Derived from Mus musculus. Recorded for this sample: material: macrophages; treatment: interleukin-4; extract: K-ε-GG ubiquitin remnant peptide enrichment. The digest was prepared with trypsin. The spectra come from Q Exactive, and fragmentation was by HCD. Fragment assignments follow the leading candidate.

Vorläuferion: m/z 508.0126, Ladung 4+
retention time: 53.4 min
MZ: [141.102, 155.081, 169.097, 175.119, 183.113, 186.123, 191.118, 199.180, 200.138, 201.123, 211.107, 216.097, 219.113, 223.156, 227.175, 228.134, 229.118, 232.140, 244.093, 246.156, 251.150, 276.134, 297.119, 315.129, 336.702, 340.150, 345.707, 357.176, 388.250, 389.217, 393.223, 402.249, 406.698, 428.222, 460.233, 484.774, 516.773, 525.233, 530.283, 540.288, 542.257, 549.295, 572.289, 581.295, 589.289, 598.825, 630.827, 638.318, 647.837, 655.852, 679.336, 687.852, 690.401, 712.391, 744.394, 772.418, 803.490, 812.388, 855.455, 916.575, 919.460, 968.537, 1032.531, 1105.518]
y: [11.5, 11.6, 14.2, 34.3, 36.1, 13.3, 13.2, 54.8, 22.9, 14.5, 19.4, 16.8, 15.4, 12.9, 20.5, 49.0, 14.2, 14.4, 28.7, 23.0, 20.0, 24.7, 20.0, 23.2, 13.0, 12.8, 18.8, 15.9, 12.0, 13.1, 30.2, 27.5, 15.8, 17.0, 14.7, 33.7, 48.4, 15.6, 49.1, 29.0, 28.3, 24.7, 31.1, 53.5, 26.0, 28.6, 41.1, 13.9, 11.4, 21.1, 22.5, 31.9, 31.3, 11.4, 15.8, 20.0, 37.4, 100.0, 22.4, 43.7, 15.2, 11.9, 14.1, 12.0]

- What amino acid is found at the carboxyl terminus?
  Arginine, symbol R.

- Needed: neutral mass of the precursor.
  The m/z less the proton mass (1.00728), all multiplied by 4, is 2028.021 Da.

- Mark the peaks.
  175.12 y1, 246.16 y2, 393.22 y3, 530.28 y4, 772.42 y5, 919.46 y6, 460.23 y6^2+, 1032.53 y7, 516.77 y7^2+, 581.30 y8^2+, 630.83 y9^2+, 687.85 y10^2+, 744.39 y11^2+, 228.13 b2, 357.18 b3, 542.26 b5, 855.46 y6-CH4SO, 968.54 y7-CH4SO, 484.77 y7-CH4SO^2+, 549.30 y8-CH4SO^2+, 572.29 y8-H2O^2+, 598.83 y9-CH4SO^2+, 655.85 y10-CH4SO^2+, 679.34 y10-NH3^2+, 712.39 y11-CH4SO^2+, 211.11 b2-NH3, 340.15 b3-NH3, 525.23 b5-NH3, 638.32 b6-NH3, 200.14 a2, 191.12 int. FA-CO, 201.12 int. VE-CO, 216.10 int. NE-CO, 219.11 int. FA, 229.12 int. VE, 244.09 int. NE, 297.12 int. NEA-H2O, 315.13 int. NEA

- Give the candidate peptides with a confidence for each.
  LNEANLNVELM(+15.99)K(+114.04)HFAR
ID confidence: 0.99

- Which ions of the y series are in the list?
  y1, y2, y3, y4, y5, y6, y7, y8, y9, y10 and y11.

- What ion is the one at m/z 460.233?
  The signal at m/z 460.233 corresponds to y6^2+, namely the last 6 residues (MKHFAR), charge 2+.

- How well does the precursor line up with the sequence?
  m/z (calc) = 508.0125; error = +0.1 ppm.